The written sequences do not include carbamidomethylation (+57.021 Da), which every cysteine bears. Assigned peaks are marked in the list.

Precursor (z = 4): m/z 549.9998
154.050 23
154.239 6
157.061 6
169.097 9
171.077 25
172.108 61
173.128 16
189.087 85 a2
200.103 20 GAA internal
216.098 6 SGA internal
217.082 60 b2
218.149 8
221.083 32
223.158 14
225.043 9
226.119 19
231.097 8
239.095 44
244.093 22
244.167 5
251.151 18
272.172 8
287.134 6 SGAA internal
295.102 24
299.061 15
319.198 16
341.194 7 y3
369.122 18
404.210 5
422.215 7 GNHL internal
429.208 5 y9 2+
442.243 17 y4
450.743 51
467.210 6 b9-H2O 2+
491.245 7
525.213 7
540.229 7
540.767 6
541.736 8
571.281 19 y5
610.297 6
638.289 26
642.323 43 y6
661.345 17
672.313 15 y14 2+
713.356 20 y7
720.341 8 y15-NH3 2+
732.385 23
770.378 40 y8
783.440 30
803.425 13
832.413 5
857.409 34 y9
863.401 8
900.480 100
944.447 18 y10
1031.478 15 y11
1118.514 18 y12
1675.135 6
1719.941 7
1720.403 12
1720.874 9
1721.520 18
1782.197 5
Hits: {"SESEGNHLPQSSSSGAAETGHK": "high"}
Calculated mass: 2195.9679 Da
Precursor error: +1.0 ppm
Explained intensity: 36%
Backbone bonds with an ion: 12 of 21
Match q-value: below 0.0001
Neutral mass: 2195.970 Da

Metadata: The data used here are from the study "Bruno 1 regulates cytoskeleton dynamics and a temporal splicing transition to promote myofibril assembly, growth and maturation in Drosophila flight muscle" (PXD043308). This sample is of Drosophila melanogaster origin. Digestion was done with trypsin. The instrument was Q Exactive HF, and the fragmentation method was HCD.